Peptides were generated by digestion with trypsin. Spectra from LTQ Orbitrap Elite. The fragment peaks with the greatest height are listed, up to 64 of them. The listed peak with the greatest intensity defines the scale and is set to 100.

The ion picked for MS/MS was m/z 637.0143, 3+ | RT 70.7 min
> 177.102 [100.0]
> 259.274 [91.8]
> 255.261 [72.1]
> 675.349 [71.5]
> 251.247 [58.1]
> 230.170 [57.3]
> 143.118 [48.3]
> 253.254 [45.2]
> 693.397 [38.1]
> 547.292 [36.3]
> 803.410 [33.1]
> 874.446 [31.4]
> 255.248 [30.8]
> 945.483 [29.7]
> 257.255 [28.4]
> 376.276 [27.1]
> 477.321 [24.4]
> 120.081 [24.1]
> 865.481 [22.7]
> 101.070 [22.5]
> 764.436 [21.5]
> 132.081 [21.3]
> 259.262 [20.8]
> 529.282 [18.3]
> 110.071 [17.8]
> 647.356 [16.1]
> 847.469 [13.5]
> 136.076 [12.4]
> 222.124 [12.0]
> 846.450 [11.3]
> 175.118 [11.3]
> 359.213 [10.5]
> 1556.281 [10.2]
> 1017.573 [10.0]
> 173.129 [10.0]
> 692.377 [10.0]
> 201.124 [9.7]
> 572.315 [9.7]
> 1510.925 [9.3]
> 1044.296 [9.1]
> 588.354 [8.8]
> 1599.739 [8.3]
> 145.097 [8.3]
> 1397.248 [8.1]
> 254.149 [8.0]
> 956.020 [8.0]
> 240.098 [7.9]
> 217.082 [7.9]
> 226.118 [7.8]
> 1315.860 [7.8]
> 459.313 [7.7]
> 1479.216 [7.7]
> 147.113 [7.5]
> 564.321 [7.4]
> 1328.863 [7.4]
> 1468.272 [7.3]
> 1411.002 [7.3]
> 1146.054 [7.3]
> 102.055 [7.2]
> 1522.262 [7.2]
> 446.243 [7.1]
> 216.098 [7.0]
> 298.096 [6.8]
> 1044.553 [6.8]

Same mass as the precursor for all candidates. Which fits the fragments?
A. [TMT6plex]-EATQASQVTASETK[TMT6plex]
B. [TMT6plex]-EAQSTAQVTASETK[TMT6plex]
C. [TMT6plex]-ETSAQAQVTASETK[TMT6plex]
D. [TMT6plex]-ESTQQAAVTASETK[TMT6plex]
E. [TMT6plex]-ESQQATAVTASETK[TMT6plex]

Which one? D, [TMT6plex]-ESTQQAAVTASETK[TMT6plex]. b and y ions matched to peaks: 8 for A, 8 for B, 9 for C, 13 for D and 10 for E.

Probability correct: 0.99
Explained peaks: 101.070 imm Q, 102.055 imm E, 230.170 whole tag, 359.213 b1, 376.276 y1, 446.243 b2, 459.313 y2-H2O, 477.321 y2, 529.282 b3-H2O, 547.292 b3, 588.354 y3-H2O, 647.356 a4, 675.349 b4, 693.397 y4, 764.436 y5, 803.410 b5, 846.450 a6, 847.469 y6-H2O, 865.481 y6, 874.446 b6, 945.483 b7, 1017.573 y8-H2O, 1044.553 b8